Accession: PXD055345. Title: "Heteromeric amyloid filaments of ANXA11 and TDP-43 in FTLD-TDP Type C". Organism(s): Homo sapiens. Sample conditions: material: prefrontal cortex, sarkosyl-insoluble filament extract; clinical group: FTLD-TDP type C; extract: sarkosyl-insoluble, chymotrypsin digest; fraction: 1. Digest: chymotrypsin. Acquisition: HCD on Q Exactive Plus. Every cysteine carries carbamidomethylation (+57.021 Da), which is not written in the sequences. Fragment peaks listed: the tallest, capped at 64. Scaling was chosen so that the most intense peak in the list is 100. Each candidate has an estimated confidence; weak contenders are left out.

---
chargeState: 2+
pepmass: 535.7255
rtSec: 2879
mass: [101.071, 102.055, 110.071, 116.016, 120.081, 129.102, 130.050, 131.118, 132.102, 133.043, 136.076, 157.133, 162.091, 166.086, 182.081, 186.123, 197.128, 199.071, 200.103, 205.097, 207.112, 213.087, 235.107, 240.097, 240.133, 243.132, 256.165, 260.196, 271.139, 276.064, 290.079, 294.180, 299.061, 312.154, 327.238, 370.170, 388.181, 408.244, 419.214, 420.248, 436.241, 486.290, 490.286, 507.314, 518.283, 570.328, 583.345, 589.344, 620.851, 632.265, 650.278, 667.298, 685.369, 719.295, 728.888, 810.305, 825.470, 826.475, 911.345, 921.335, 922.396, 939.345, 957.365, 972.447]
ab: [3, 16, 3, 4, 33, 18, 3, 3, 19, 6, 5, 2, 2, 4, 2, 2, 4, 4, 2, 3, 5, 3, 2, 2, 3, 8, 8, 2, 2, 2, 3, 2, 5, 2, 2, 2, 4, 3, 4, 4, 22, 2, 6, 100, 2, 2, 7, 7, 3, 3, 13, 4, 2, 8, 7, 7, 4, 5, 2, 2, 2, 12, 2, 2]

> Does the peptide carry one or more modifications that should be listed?
No.

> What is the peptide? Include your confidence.
KGSDFDCEL
P(correct): 99%

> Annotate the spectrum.
Imm-F (120.081) | y1 (132.102) | Imm-E (102.055) | b6 (650.278) | b8 (939.345) | y2-18 (243.132) | b7 (810.305) | Imm-C(cam) (133.043) | b4 (388.181) | b6-18 (632.265) | b2 (186.123) | b8-18 (921.335) | b4-18 (370.170)

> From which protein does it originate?
Heterogeneous nuclear ribonucleoprotein K (HNRNPK, P61978), residues 139 to 147.